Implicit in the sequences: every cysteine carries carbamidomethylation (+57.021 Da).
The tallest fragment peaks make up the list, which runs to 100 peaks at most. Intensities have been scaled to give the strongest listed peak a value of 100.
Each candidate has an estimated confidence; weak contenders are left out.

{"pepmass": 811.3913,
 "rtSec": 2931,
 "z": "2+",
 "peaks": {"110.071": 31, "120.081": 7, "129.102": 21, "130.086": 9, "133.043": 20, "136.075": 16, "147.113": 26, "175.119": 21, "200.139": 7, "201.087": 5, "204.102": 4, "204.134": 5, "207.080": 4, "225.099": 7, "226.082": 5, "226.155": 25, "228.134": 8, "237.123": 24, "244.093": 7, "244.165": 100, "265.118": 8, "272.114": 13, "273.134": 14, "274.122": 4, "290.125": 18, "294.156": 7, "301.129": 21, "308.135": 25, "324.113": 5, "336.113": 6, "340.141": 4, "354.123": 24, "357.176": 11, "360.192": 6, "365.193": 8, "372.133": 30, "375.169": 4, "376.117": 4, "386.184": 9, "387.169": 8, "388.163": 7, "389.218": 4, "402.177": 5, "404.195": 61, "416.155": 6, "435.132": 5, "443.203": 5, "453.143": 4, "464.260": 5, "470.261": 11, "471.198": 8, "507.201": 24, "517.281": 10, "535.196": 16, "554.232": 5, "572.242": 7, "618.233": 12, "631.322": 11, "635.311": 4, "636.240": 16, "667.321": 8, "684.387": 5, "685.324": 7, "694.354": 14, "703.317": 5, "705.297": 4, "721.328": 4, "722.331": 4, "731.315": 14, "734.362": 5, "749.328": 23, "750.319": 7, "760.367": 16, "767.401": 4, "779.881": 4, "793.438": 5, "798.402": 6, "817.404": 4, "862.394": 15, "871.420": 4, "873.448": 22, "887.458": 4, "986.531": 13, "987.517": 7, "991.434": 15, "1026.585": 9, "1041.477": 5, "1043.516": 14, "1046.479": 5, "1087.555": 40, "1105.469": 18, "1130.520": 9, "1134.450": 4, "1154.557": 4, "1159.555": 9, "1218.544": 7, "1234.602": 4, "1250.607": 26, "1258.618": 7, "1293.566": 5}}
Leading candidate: M(ox)SHYTIIENICPK 99%
Mods: oxidation on M1; Chemical formula: C70H112N18O22S2; Taxon: Homo sapiens; Precursor neutral mass: 1620.768 Da; Residues whose order the peaks leave open: M1-S2
Explained peaks: y1 at 147.11; y2 at 244.17; y3 at 404.20; y4 at 517.28; y5 at 631.32; y6 at 760.37; y7 at 873.45; y8 at 986.53; y11^2 at 694.35; b3 at 372.13; b4 at 535.20; b5 at 636.24; b6 at 749.33; b6^2 at 375.17; y1-H2O at 129.10; y1-NH3 at 130.09; y2-H2O at 226.16; y3-H2O at 386.18; y3-NH3 at 387.17; b3-CH4SO at 308.14; b3-H2O at 354.12; b4-CH4SO at 471.20; b5-CH4SO at 572.24; b5-H2O at 618.23; b6-H2O at 731.32; a2 at 207.08; a4 at 507.20; a6 at 721.33; internal NI-CO at 200.14; internal SH at 225.10; internal EN-H2O at 226.08; internal NI at 228.13; internal YT-CO at 237.12; internal EN at 244.09; internal YT at 265.12; internal HY-CO at 273.13; internal IC at 274.12; internal HY at 301.13; internal IEN at 357.18; internal SHY at 388.16; internal HYT at 402.18; internal IIEN at 470.26; Imm-H at 110.07; Imm-C(cam) at 133.04; Imm-Y at 136.08

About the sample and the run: Organism: Homo sapiens. The sample: clinical group: histologically normal; time: adult; material: ovary; extract: basic reversed-phase peptide fractionation; method: basic reversed-phase fractionation, LTQ Orbitrap Elite; fraction: 19. The digesting enzyme was trypsin. Fragmentation | HCD.